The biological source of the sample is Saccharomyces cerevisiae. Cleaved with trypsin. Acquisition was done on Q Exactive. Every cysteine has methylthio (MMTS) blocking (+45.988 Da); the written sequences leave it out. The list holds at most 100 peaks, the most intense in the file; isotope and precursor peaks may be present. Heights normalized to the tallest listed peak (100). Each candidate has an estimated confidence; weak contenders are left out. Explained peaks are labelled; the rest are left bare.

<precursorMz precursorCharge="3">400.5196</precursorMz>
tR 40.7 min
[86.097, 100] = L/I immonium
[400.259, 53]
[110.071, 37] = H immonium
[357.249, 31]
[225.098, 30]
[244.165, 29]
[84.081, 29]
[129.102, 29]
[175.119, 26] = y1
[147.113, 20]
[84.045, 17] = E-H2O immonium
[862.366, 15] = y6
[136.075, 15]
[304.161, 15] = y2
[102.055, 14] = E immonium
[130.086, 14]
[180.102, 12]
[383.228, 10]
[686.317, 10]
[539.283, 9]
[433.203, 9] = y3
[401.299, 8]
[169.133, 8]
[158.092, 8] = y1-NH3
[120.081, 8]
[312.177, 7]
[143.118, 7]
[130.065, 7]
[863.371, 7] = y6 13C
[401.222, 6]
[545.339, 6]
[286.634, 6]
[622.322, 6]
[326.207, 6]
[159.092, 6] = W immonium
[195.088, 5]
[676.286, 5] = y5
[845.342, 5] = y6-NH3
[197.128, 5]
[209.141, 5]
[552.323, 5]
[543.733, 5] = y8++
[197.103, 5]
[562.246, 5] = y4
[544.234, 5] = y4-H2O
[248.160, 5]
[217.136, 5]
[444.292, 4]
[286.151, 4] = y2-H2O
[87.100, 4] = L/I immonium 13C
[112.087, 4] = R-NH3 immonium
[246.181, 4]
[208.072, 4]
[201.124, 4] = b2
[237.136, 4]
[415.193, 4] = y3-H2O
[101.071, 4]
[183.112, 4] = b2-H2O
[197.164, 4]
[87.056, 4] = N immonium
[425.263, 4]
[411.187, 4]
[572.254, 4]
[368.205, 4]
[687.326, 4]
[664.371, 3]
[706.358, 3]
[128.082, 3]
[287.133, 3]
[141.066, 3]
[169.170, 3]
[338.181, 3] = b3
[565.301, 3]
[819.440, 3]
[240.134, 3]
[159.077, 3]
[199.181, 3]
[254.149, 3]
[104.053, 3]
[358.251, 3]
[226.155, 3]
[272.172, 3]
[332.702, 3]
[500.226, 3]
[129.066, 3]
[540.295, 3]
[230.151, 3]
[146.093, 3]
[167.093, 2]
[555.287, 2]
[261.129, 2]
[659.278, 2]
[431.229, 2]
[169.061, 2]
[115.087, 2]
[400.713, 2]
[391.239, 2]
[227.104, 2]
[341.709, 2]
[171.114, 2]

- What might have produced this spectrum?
  1) LSHWNEEER [near certain, 99%]

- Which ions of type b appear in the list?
  b2 and b3.

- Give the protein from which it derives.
  tRNA (cytidine(32)/guanosine(34)-2'-O)-methyltransferase (TRM7, P38238), residues 241 to 249.

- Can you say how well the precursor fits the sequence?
  Theoretical m/z 400.5195; mass error +0.2 ppm.

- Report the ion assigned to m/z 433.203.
  m/z 433.203 is due to y3, that is, the last 3 residues (EER), charge 1+.